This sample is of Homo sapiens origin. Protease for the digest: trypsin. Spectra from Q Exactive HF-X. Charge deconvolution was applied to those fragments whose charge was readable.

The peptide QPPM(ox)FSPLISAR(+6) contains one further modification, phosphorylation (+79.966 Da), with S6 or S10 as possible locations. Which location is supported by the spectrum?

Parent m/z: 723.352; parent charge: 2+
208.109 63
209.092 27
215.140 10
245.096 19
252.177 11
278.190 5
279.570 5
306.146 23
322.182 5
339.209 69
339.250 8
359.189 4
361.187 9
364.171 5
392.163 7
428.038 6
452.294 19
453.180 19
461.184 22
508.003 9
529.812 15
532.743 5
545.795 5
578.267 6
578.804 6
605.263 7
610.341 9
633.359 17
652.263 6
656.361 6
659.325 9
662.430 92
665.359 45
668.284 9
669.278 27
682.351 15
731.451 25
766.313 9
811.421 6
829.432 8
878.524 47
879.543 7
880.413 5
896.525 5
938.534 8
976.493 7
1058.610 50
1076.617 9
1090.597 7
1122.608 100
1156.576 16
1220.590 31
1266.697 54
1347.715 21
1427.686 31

The ions y3 at 339.209, y4 at 452.294 and y6 at 662.430 fit S6 and not S10. Modified at S6: QPPM(ox)FS(ph)PLISAR(+6).

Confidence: 99%
Matched peaks: y10-H3PO4 1122.608, y6 662.430, y3 339.209, b2-H2O 208.109, y8-H3PO4 878.524, y10 1220.590, b2-NH3 209.092, y7-H3PO4 731.451, b3-NH3 306.146, internal-PM(ox) 245.096, y4 452.294, b4-NH3 453.180, y2 252.177, y11++ 659.325, y11-H3PO4++ 610.341, y7 829.432, y8 976.493, internal-PM(ox)F 392.163, y7-H2O 811.421, y3-NH3 322.182